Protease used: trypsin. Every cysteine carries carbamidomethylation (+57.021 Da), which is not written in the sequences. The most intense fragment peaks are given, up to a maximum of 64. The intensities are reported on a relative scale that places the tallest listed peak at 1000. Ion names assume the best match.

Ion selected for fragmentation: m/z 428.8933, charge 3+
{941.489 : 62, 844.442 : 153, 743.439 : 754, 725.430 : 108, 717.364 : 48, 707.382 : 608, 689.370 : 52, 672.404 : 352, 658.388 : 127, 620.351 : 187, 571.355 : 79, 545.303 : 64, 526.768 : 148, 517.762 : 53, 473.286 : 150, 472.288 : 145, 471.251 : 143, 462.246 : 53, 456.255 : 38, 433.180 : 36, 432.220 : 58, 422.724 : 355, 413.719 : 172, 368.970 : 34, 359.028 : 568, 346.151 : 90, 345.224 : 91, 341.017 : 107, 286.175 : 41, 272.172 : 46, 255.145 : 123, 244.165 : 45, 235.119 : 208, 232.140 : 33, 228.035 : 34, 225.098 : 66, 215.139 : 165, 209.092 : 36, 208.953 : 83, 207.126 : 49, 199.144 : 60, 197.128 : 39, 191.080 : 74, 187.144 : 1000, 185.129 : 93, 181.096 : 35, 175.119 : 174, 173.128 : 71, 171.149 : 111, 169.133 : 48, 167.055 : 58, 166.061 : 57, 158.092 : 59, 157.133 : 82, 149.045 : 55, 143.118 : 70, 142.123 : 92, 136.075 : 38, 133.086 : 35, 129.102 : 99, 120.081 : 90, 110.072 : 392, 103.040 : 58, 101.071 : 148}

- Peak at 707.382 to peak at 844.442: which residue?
  Here the gap is 137.060, a match for histidine (H) with its residue mass of 137.059.

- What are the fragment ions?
  187.14 -> a2, 707.38 -> y6, 110.07 -> immonium H, 422.72 -> y7²⁺, 235.12 -> internal PH, 620.35 -> y5, 175.12 -> y1, 413.72 -> y7-H2O²⁺, 215.14 -> b2, 844.44 -> y7, 473.29 -> y4, 101.07 -> immonium Q, 526.77 -> y9-H2O²⁺, 471.25 -> y8²⁺, 345.22 -> y3, 120.08 -> immonium F, 225.10 -> internal HS, 941.49 -> y8, 158.09 -> y1-NH3, 462.25 -> y8-H2O²⁺, 689.37 -> y6-H2O, 197.13 -> b2-H2O, 456.26 -> y4-NH3

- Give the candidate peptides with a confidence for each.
  TIEPHSFQGLR (prob. 99%)

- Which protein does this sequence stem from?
  Leucine-rich repeat and immunoglobulin-like domain-containing nogo receptor-interacting protein 2 (Lingo2, Q3URE9, Mus musculus), residues 311 to 321 (not unique: other genes encoding it, 1).

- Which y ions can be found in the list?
  y1, y3, y4, y5, y6, y7 and y8.

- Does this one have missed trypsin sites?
  There are none.